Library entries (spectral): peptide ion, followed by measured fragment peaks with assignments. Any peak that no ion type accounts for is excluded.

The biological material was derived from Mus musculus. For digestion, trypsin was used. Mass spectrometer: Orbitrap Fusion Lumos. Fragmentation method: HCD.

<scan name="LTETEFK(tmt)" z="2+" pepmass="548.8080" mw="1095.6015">
<mass>120.081 187.144 197.128 203.103 213.087 215.139 230.170 231.097 314.135 326.171 332.145 376.276 523.344 634.376 652.386 735.424 753.434 864.465 882.476 983.523</mass>
<I>6 22 29 15 14 11 27 18 6 8 4 87 100 14 42 5 56 11 29 7</I>
<assignment>"imm(F)" "a2" "b2-18" "internal TE-28" "internal TE-18" "b2" "cleaved tag" "internal TE" "internal TET-18" "b3-18" "internal TET" "y1" "y2" "y3-18" "y3" "y4-18" "y4" "y5-18" "y5" "y6"</assignment>
</scan>
Confidence: secure, 99%

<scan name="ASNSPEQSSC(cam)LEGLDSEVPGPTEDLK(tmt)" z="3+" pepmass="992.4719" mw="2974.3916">
<mass>143.118 155.081 171.113 199.108 217.082 227.102 230.170 286.140 355.161 360.151 376.276 442.193 443.177 466.269 482.225 489.360 494.780 543.306 586.247 597.252 604.387 714.305 715.418 733.430 834.477 931.529 988.551 1048.399 1067.593 1085.604 1184.672</mass>
<I>4 7 6 5 4 6 15 3 13 7 26 6 5 13 3 46 4 24 4 7 29 4 4 22 18 16 21 3 5 100 4</I>
<assignment>"internal GL-28" "internal PG" "internal GL" "internal PT" "internal SE" "internal PE" "cleaved tag" "internal GLD" "internal PEQ" "b4" "y1" "internal SPEQ" "internal PTED" "y6^2" "internal PGPTE" "y2" "y7^2" "y8^2" "b6" "internal PGPTED" "y3" "b7" "y4-18" "y4" "y5" "y6" "y7" "b10" "y8-18" "y8" "y9"</assignment>
</scan>
Confidence: secure, 99%

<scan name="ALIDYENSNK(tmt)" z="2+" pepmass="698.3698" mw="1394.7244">
<mass>136.076 157.133 185.128 201.123 229.118 230.170 251.103 265.118 279.098 293.113 298.213 342.202 376.276 392.182 408.140 413.240 473.293 490.319 577.351 673.383 674.367 691.393 802.425 803.409 820.436 966.472 983.498 1080.514 1081.499 1098.525 1211.607</mass>
<I>34 76 54 5 17 63 33 9 18 12 7 10 51 7 9 10 7 47 67 6 32 100 21 20 78 12 52 10 20 77 12</I>
<assignment>"imm(Y)" "a2" "b2" "internal ID-28" "internal ID" "cleaved tag" "internal DY-28" "internal YE-28" "internal DY" "internal YE" "b3" "internal LID" "y1" "internal IDY" "internal DYE" "b4" "y2-17" "y2" "y3" "y4-18" "y4-17" "y4" "y5-18" "y5-17" "y5" "y6-17" "y6" "y7-18" "y7-17" "y7" "y8"</assignment>
</scan>
Confidence: secure, 99%

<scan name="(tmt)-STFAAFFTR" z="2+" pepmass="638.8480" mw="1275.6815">
<mass>120.081 175.119 230.170 259.140 636.355 707.392 854.459</mass>
<I>28 16 100 8 20 30 20</I>
<assignment>"imm(F)" "y1" "cleaved tag" "y2-17" "b4" "b5" "b6"</assignment>
</scan>
Confidence: secure, 99%

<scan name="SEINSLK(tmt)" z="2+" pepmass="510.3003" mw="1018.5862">
<mass>189.087 202.082 217.082 228.134 230.170 297.156 315.166 376.276 489.360 558.381 576.391 672.423 673.407 690.434 786.491 803.518</mass>
<I>38 6 56 9 29 5 3 100 41 5 66 9 24 79 6 15</I>
<assignment>"a2" "internal NS" "b2" "internal IN" "cleaved tag" "internal INS-18" "internal INS" "y1" "y2" "y3-18" "y3" "y4-18" "y4-17" "y4" "y5-17" "y5"</assignment>
</scan>
Confidence: secure, 99%